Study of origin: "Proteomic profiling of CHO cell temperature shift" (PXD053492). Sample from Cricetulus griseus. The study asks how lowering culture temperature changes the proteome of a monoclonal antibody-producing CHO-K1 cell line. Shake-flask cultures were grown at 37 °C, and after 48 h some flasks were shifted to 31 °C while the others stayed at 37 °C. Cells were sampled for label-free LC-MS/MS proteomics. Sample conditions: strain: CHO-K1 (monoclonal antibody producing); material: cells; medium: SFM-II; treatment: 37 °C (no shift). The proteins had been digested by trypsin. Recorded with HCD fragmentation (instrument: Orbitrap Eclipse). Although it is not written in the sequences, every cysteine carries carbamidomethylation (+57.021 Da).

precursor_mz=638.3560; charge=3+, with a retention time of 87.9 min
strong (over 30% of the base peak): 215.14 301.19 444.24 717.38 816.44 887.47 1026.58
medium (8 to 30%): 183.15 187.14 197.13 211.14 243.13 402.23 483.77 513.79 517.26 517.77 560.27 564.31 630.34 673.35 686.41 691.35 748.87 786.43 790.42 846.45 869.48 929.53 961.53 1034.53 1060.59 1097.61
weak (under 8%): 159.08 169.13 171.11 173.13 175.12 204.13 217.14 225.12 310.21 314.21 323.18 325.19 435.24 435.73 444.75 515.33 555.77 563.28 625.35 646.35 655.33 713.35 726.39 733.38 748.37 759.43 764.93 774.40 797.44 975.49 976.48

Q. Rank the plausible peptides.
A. KESQSILTPLVSLDTPGK (99%)

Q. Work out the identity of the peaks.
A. 204.13: y2+ | 301.19: y3+ | 402.23: y4+ | 517.26: y5+ | 630.34: y6+ | 717.38: y7+ | 816.44: y8+ | 929.53: y9+ | 1026.58: y10+ | 513.79: y10++ | 564.31: y11++ | 560.27: b5+ | 673.35: b6+ | 786.43: b7+ | 1097.61: b10+ | 655.33: b6-H2O+ | 869.48: b8-H2O+ | 435.24: b8-H2O++ | 435.73: b8-NH3++ | 483.77: b9-H2O++ | 183.15: int(PL-CO) | 187.14: int(LT-CO) | 197.13: int(LT-H2O) | 211.14: int(PL) | 215.14: int(LT) | 310.21: int(PLV) | 314.21: int(SIL) | 625.35: int(PLVSLD)

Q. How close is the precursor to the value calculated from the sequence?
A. The deviation from the calculated m/z of 638.3578 is -2.9 ppm.

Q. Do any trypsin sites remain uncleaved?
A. Missed cleavages: 1; C-terminal to K1.

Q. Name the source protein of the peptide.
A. Glyoxalase domain-containing protein 4 (Glod4, G3HTG9), residues 220 to 237.

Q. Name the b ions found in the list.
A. b5, b6, b7 and b10.